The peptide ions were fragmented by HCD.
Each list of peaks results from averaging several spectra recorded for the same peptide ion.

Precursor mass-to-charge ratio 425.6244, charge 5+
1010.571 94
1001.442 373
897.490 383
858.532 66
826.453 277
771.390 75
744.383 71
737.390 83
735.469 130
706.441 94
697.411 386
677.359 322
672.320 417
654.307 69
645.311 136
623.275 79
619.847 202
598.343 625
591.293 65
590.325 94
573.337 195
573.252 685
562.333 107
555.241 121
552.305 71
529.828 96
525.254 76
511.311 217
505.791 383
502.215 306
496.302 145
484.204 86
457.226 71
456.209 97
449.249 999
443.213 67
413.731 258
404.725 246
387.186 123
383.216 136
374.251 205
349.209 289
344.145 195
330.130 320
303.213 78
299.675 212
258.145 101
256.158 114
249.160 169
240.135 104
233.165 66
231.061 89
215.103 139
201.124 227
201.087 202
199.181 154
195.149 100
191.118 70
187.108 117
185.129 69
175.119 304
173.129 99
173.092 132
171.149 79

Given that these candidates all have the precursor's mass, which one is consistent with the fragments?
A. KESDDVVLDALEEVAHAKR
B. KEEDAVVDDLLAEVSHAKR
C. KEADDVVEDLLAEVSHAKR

B, that is, KEEDAVVDDLLAEVSHAKR. Series b and y, matched ions: 11 for A, 25 for B and 19 for C.

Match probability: 99%
Fragment ions: y1 (175.119); y2 (303.213); y3 (374.251); y4 (511.311); y4(2+) (256.158); y5 (598.343); y5(2+) (299.675); y6 (697.411); y6(2+) (349.209); y7 (826.453); y7(2+) (413.731); y8 (897.490); y8(2+) (449.249); y9 (1010.571); y9(2+) (505.791); y10(2+) (562.333); y11(2+) (619.847); y12(2+) (677.359); b2 (258.145); b3 (387.186); b4 (502.215); b5 (573.252); b6 (672.320); b7 (771.390); b9 (1001.442); y7-18(2+) (404.725); b2-18 (240.135); b4-18 (484.204); b5-18 (555.241); b6-18 (654.307); int(AE-28) (173.092); int(LA) (185.129); int(VS) (187.108); int(AE) (201.087); int(VD) (215.103); int(DD) (231.061); int(VDD) (330.130); int(DDL) (344.145); int(VDDL) (443.213); int(DDLL) (457.226)